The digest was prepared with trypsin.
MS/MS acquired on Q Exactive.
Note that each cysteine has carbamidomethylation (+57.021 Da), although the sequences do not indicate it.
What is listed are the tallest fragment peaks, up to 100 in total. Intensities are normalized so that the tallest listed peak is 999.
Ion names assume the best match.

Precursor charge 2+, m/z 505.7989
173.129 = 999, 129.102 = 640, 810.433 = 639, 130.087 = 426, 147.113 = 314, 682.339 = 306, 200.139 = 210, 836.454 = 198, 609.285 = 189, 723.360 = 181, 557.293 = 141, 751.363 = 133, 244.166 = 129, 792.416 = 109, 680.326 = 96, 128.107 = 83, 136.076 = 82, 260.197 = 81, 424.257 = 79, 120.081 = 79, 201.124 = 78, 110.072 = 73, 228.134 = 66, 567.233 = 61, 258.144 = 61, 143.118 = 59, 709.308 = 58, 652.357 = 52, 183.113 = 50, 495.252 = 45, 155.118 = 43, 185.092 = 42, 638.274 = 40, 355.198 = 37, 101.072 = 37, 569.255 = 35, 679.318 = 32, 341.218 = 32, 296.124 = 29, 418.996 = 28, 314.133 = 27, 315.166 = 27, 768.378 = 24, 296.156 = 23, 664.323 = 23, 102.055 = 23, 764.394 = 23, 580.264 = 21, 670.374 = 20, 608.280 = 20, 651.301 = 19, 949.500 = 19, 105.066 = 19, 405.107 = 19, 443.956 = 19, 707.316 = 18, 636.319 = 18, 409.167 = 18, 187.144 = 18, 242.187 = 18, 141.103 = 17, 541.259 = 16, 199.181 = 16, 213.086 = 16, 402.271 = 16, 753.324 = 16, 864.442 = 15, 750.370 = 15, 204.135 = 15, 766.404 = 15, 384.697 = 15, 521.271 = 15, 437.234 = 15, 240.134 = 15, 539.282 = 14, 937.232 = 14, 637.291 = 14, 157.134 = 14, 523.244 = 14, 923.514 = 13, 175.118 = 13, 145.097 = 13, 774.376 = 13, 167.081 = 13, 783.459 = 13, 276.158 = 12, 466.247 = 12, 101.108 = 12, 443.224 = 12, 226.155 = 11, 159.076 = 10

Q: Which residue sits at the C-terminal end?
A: It is lysine (K).

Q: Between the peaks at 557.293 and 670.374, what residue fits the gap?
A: With a residue mass of 113.084, leucine or isoleucine (L/I) matches the gap of 113.081.

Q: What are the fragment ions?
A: 147.113 = y1 +K, 244.166 = y2 +P, 557.293 = y5 +PSE, 670.374 = y6 +I, 783.459 = y7 +I, 228.134 = b2 +NL, 341.218 = b3 +I, 129.102 = y1-H2O, 130.087 = y1-NH3, 226.155 = y2-H2O, 355.198 = y3-H2O, 539.282 = y5-H2O, 200.139 = a2, 296.124 = internal-PSE-H2O, 314.133 = internal-PSE, 101.108 = imm K, 102.055 = imm E

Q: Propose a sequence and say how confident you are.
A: NLIIPSEPK
Estimated confidence: 0.98